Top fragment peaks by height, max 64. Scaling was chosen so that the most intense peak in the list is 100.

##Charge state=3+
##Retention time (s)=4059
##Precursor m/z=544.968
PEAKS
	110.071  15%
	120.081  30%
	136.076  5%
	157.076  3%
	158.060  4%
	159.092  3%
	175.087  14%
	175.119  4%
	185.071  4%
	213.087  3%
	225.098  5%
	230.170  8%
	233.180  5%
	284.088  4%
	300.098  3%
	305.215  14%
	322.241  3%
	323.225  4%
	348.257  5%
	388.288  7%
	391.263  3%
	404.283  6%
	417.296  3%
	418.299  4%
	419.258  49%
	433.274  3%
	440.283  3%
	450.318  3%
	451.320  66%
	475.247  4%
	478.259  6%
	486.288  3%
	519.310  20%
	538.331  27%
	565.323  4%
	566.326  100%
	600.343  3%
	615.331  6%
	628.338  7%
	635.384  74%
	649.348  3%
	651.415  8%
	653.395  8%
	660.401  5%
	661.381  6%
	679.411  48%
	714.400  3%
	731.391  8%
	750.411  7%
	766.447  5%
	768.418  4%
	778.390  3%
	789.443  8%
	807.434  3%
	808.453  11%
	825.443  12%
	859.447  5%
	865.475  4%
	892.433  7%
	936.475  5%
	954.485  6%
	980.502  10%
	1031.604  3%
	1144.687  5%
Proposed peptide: (tmtpro)-NFLEGDW(ox)K(tmtpro) (probable, 90%)
PTMs: a TMTpro tag on the N-terminus, oxidation on W7 and a TMTpro tag on K8
Elemental formula: C63[13C]14H115N13[15N]4O21
Calculated monoisotopic mass: 1631.8805 Da
Intensity explained: 68%
Bonds covered: 7 of 7
Source protein: Endophilin-B2 (Sh3glb2, Q5PPJ9)
Location: 146-153
Organism: Rattus norvegicus
Residues the ladder does not order: none
Peak assignments: y1 at 451.320, y2 at 653.395, y3 at 768.418, y4 at 825.443, y5 at 954.485, b1 at 419.258, b2 at 566.326, b3 at 679.411, b4 at 808.453, b5 at 865.475, b6 at 980.502, y2-H2O at 635.384, y3-H2O at 750.411, y4-H2O at 807.434, y5-H2O at 936.475, a1 at 391.263, a2 at 538.331, a3 at 651.415, F immonium at 120.081, W immonium at 159.092, tag ion at 305.215

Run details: In terms of species, the sample is from Rattus norvegicus. Recorded for this sample: material: hippocampus; time: aged (70 weeks old at start); tmt mix: ethanol gavage and water gavage rats; fraction: 4. The digest was prepared with trypsin. The peptides were measured on Q Exactive HF.